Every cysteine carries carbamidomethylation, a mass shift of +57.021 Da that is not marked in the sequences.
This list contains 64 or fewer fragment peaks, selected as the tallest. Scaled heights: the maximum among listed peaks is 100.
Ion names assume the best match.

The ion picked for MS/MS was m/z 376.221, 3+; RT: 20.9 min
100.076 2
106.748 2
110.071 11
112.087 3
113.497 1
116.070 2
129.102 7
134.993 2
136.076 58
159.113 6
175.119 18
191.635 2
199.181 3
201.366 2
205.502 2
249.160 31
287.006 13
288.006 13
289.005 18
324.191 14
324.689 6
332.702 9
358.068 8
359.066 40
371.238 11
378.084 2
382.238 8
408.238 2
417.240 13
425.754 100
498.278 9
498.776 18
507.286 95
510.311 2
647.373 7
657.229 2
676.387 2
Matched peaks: 175.119 [y1]; 371.238 [y3]; 332.702 [y5²⁺]; 382.238 [y6²⁺]; 425.754 [y7²⁺]; 507.286 [y8²⁺]; 510.311 [y4-NH3]; 647.373 [y5-NH3]; 324.191 [y5-NH3²⁺]; 417.240 [y7-NH3²⁺]; 498.278 [y8-H2O²⁺]; 498.776 [y8-NH3²⁺]; 249.160 [a2]; 110.071 [immonium H]; 112.087 [immonium R-NH3]; 136.076 [immonium Y]
Leading candidate: LYSVHRPVR
Probability correct: 99%
Could also be: nothing close
Modifications: none | Elemental formula: C51H83N17O12 | Intensity explained: 75% | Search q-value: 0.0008 | Observed mass: 1125.641 Da | Stretches of unproven order: H5-R6, P7-V8

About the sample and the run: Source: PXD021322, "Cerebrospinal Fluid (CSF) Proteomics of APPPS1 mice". The biological source of the sample is Mus musculus. Experimental condition: material: cerebrospinal fluid; time: adult. Enzyme used for proteolysis: trypsin. Spectra were recorded on Q Exactive using HCD fragmentation.